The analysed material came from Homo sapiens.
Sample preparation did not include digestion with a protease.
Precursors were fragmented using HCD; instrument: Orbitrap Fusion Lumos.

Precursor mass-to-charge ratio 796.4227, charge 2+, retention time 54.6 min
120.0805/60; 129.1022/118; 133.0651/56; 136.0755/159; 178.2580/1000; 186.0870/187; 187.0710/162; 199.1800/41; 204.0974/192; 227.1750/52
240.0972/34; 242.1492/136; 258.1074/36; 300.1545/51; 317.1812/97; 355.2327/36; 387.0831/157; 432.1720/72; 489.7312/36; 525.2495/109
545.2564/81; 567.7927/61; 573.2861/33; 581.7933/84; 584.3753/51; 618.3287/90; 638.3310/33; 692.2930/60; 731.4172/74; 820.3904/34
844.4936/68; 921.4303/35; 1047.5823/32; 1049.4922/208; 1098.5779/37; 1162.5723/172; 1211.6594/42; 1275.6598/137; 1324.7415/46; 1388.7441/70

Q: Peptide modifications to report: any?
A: Yes, this peptide carries oxidation on M6.

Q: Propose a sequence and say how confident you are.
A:
* SSEQIM(ox)KTGALLLQG | almost certain, 99%

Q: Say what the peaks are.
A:
- 186.0870: y2-H2O
- 187.0710: y2-NH3
- 199.1800: int. LL-CO
- 204.0974: y2
- 227.1750: int. LL
- 240.0972: int. EQ-H2O
- 242.1492: int. QI
- 258.1074: int. EQ
- 300.1545: y3-NH3
- 317.1812: y3
- 355.2327: int. LLQ
- 432.1720: b4
- 489.7312: b9^2+
- 525.2495: b10^2+
- 545.2564: b5
- 581.7933: b11^2+
- 638.3310: b12^2+
- 692.2930: b6
- 820.3904: b7
- 921.4303: b8
- 1047.5823: y10
- 1049.4922: b10
- 1098.5779: b11-CH4SO
- 1162.5723: b11
- 1211.6594: b12-CH4SO
- 1275.6598: b12
- 1324.7415: b13-CH4SO
- 1388.7441: b13